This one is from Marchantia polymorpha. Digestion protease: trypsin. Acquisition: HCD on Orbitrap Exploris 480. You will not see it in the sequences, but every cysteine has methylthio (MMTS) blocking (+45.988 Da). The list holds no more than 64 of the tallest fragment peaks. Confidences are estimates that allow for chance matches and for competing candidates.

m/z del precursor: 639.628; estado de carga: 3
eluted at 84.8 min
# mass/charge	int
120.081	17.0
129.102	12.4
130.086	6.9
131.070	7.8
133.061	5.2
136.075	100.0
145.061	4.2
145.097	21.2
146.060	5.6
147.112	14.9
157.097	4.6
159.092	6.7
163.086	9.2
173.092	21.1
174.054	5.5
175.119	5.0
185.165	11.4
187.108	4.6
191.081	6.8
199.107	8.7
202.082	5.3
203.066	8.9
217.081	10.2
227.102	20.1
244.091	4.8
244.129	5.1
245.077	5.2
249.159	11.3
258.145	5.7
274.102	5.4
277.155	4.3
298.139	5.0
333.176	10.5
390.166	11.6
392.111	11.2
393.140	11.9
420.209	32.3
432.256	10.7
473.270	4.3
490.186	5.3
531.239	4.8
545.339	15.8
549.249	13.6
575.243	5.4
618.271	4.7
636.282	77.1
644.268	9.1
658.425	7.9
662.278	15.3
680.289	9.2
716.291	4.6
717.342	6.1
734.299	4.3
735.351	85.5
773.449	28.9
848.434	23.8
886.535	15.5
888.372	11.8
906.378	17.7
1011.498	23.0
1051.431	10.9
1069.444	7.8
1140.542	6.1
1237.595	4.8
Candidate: TATN(+0.98)GFSPEYIVSESGEK, probability 0.95
Modified residues: deamidation on N4
Elemental formula: C83H125N19O33
Bonds covered: 11 of 17
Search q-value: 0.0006
Species: Marchantia polymorpha
Measured neutral mass: 1915.862 Da
Order taken from the database: T1-A2, T3-S7, G16-E17
Peaks accounted for:
120.081  immonium F
129.102  y1-H2O
130.086  y1-NH3
136.075  immonium Y
145.061  int(SG)
145.097  a2
147.112  y1
173.092  b2
187.108  int(VS)
199.107  int(PE-CO)
217.081  int(TN(+0.98))
227.102  int(PE)
249.159  int(YI-CO)
258.145  y2-H2O
274.102  int(TN(+0.98)G)
277.155  int(YI)
333.176  y3
390.166  int(PEY)
420.209  y4
531.239  y5-H2O
549.249  y5
575.243  b6-H2O
618.271  y6-H2O
636.282  y6
662.278  b7-H2O
680.289  b7
717.342  y7-H2O
735.351  y7
848.434  y8
888.372  b9-H2O
906.378  b9
1011.498  y9
1051.431  b10-H2O
1069.444  b10
1140.542  y10
1237.595  y11